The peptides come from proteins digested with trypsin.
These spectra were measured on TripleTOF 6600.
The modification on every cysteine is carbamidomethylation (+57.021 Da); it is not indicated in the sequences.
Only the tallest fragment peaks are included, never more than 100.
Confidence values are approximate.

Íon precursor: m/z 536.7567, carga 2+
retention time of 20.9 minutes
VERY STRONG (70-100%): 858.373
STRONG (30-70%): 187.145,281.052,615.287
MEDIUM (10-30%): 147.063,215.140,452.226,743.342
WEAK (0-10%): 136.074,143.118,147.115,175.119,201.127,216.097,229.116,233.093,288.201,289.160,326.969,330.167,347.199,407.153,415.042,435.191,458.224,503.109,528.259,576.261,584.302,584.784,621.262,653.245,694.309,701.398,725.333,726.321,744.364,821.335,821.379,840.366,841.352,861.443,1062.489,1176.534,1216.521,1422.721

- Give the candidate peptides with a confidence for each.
  TLDQYYNR (very high)

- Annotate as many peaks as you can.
  y1+ +R at 175.12; y2+ +N at 289.16; y3+ +Y at 452.23; y4+ +Y at 615.29; y5+ +Q at 743.34; y6+ +D at 858.37; b2+ +TL at 215.14; b3+ +D at 330.17; b4+ +Q at 458.22; y3-NH3+ at 435.19; y5-NH3+ at 726.32; y6-H2O+ at 840.37; y6-NH3+ at 841.35; a2+ at 187.15; internal-LD at 229.12; internal-DQY at 407.15; imm(Y) at 136.07

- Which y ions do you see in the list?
  y1, y2, y3, y4, y5 and y6.

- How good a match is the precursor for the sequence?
  Theory gives m/z 536.7565; the error is then +0.3 ppm.

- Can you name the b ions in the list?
  b2, b3 and b4.